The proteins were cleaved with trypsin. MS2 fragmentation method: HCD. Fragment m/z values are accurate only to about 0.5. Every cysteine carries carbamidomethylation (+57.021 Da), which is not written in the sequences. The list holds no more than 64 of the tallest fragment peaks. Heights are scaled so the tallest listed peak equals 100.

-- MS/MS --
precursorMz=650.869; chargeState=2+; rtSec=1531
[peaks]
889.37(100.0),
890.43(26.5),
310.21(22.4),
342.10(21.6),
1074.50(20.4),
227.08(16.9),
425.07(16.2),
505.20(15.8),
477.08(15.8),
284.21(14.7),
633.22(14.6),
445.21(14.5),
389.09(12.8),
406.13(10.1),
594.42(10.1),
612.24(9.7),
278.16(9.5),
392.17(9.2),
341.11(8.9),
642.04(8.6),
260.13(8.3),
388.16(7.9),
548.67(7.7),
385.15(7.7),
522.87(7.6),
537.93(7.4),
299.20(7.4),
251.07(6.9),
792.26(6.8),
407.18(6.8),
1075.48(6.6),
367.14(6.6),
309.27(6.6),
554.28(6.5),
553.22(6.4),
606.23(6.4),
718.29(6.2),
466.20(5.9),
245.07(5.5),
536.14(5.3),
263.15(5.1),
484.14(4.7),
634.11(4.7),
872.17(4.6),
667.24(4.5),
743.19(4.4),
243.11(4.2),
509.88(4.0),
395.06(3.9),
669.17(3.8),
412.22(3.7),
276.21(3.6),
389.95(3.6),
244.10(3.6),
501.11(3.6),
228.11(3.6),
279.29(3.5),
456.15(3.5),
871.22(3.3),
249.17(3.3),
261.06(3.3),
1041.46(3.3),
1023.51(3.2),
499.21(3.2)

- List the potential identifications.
  LIGKPGETVQMK 99%

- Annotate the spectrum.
  b2 at 227.08; y2-H2O at 260.13; y2 at 278.16; b3 at 284.21; y3-NH3 at 389.09; y3-NH3 M+1 at 389.95; y3 at 406.13; b4 at 412.22; y8^2 at 445.21; y4 at 505.20; y11^2 at 594.42; y5 at 606.23; parent-H2O^2 at 642.04; y6-NH3 at 718.29; y7 at 792.26; y8 at 889.37; y8 M+1 at 890.43; b10 at 1023.51; y10 at 1074.50; y10 M+1 at 1075.48

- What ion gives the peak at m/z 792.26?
  m/z 792.26, ion y7, the last 7 residues (GETVQMK), charge 1+.

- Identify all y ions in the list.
  y2, y3, y4, y5, y7, y8, y10 and y11.

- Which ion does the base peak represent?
  At m/z 889.37 the ion is y8, which denotes the last 8 residues (PGETVQMK), charge 1+.

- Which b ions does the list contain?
  b2, b3, b4 and b10.